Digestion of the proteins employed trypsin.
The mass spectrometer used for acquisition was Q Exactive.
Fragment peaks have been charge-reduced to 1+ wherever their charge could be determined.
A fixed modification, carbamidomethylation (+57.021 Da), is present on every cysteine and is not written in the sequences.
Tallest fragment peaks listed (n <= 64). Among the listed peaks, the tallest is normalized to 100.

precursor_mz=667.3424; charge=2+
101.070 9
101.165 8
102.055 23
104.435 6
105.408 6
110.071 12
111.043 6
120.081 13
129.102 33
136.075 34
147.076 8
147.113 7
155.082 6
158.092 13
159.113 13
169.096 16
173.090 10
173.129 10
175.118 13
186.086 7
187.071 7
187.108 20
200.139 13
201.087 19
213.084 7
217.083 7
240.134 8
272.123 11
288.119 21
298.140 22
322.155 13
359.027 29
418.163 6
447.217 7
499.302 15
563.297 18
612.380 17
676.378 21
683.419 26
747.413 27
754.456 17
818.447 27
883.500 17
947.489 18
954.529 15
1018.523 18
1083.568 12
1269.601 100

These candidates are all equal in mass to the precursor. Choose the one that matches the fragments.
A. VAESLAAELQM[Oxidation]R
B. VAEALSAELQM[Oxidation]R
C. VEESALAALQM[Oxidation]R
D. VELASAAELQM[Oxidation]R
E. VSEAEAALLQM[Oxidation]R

Answer E: VSEAEAALLQM[Oxidation]R.

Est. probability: 99%
Ions assigned: Q immonium (101.070); E immonium (102.055); y1-NH3 (158.092); a2 (159.113); b2-H2O (169.096); y1 (175.118); b2 (187.108); internal AEA (272.123); internal SEA (288.119); b3-H2O (298.140); y2 (322.155); y4 (563.297); y5-CH4SO (612.380); y5 (676.378); y6-CH4SO (683.419); y6 (747.413); y7-CH4SO (754.456); y7 (818.447); y8-CH4SO (883.500); y8 (947.489); y9-CH4SO (954.529); y9 (1018.523); y10-CH4SO (1083.568)